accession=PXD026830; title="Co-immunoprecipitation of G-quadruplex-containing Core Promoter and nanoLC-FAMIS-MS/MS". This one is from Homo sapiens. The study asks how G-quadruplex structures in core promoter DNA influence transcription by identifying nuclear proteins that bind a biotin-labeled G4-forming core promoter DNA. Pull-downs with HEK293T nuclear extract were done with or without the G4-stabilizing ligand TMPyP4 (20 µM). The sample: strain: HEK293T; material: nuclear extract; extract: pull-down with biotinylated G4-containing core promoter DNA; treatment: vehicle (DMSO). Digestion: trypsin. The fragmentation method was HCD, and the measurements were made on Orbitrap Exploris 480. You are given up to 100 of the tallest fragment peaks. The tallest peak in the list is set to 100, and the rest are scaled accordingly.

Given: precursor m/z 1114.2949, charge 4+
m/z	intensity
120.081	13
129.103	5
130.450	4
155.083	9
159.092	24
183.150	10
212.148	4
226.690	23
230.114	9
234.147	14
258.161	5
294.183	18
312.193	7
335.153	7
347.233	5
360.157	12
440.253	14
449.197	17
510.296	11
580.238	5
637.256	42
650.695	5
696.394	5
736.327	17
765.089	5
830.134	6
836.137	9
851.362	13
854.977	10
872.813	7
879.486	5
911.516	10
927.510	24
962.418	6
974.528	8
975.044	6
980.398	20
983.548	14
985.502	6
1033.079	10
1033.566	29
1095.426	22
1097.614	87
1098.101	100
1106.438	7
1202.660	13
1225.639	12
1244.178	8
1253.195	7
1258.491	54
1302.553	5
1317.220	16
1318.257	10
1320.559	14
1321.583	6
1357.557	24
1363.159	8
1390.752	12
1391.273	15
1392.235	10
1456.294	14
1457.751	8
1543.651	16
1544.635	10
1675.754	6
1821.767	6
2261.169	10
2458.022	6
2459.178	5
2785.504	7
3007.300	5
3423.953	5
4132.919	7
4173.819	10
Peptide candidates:
- KTQLEHILLRPDTYIGSVEPLTQFMWVYDEDVGMNC(cam)R | 99%
Mods: carbamidomethylation on C36
Precursor mass error: -0.9 ppm
Organism: Homo sapiens
Neutral mass: 4453.150 Da
Stretches of unproven order: K1-Y14, G16-S17, P20-L21, C36-R37
Fragment annotation:
m/z 1097.614: b19^2
m/z 1258.491: y10
m/z 637.256: y5
m/z 1357.557: y11
m/z 159.092: immonium W
m/z 927.510: b24^3
m/z 1095.426: y9
m/z 980.398: y8
m/z 294.183: internal PLT-H2O
m/z 449.197: y3
m/z 736.327: y6
m/z 1543.651: y12
m/z 1317.220: b23^2
m/z 440.253: internal PLTQ
m/z 1456.294: b25^2
m/z 983.548: b17^2
m/z 1202.660: b21^2
m/z 851.362: y7
m/z 120.081: immonium F
m/z 360.157: y6-NH3^2
m/z 1390.752: b24^2
m/z 911.516: b15^2
m/z 1033.079: b18^2
m/z 854.977: b14^2
m/z 230.114: internal TQ
m/z 974.528: b17-H2O^2
m/z 1244.178: b22-H2O^2
m/z 1253.195: b22^2
m/z 335.153: y2
m/z 312.193: internal PLT
m/z 975.044: b17-NH3^2
m/z 1821.767: y14
m/z 580.238: y4